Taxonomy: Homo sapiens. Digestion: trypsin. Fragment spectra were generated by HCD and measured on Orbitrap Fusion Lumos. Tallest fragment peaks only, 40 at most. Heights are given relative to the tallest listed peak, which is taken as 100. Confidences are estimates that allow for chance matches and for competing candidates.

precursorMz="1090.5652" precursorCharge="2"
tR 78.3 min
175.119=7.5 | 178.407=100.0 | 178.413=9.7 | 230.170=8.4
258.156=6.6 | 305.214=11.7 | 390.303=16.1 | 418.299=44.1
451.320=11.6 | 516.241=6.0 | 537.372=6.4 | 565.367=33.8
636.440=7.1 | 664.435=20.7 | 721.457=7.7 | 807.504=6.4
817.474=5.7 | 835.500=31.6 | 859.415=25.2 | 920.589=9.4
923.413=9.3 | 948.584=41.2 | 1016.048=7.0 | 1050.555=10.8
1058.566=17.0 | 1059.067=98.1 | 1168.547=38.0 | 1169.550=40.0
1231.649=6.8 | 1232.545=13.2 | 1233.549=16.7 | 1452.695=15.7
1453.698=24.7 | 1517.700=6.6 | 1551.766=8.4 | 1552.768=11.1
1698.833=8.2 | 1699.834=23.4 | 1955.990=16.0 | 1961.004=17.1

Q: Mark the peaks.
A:
ion	m/z
y1	175.119
y2-CH4SO	258.156
intact tag	305.214
a1	390.303
b1	418.299
y4-CH4SO	516.241
a2	537.372
b2	565.367
a3	636.440
b3	664.435
b4	721.457
a5	807.504
b5	835.500
y7-CH4SO	859.415
a6	920.589
y7	923.413
b6	948.584
parent-CH4SO^2+	1058.566
y10-CH4SO	1168.547
y10-CH4SO M+1	1169.550
y10	1232.545
y10 M+1	1233.549
y13-CH4SO	1452.695
y13-CH4SO M+1	1453.698
y14-CH4SO	1551.766
y14-CH4SO M+1	1552.768
y15-CH4SO	1698.833

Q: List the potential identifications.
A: [+304.2071]-LFVGNLPPDITEEEM[+15.9949]R
Assignment confidence: 99%
Other candidates: none found

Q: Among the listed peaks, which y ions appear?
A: y1, y7 and y10.

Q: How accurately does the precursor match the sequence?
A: Compared with the calculated m/z (1090.5651), the error amounts to +0.1 ppm.